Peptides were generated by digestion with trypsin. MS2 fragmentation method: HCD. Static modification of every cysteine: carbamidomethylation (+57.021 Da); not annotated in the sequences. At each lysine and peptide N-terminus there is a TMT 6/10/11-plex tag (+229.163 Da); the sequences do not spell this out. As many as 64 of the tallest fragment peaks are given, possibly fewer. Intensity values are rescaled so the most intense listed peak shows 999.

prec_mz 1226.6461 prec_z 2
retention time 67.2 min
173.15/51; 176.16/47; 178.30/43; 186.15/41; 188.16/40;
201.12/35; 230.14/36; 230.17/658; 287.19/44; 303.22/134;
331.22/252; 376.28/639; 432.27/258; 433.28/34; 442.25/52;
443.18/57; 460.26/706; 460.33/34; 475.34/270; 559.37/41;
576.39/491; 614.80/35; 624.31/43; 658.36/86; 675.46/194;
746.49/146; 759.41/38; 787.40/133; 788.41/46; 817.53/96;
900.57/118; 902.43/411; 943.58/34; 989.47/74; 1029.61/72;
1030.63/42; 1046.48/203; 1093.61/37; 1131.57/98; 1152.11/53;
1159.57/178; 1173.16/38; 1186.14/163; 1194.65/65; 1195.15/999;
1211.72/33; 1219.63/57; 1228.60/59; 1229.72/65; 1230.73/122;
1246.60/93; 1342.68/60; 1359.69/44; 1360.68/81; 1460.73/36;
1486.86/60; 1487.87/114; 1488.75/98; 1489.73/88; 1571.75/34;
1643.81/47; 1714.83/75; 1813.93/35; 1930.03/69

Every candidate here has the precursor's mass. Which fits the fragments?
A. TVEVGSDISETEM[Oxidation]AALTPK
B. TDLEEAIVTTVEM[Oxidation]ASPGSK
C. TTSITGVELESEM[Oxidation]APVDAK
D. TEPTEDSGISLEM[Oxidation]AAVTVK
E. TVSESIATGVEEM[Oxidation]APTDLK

Option: D; peptide: TEPTEDSGISLEM[Oxidation]AAVTVK. Totals of matched b and y ions: 2 for A, 2 for B, 3 for C, 17 for D and 2 for E.

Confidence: 99%
Ion assignments: 460.26 [b2]; 230.17 [tag ion]; 376.28 [y1]; 576.39 [y3]; 902.43 [b6]; 475.34 [y2]; 432.27 [a2]; 331.22 [b1]; 1046.48 [b8]; 675.46 [y4]; 1159.57 [b9]; 746.49 [y5]; 303.22 [a1]; 787.40 [b5]; 900.57 [y7-CH4SO]; 1131.57 [a9]; 817.53 [y6]; 1246.60 [b10]; 658.36 [b4]; 989.47 [b7]; 1029.61 [y8-CH4SO]; 1194.65 [precursor-CH4SO^2+]; 1486.86 [y13-CH4SO]; 1228.60 [b10-H2O]; 443.18 [internal PTED]; 442.25 [b2-H2O]; 1359.69 [b11]; 559.37 [y3-NH3]; 759.41 [a5]; 1093.61 [y8]; 201.12 [internal IS]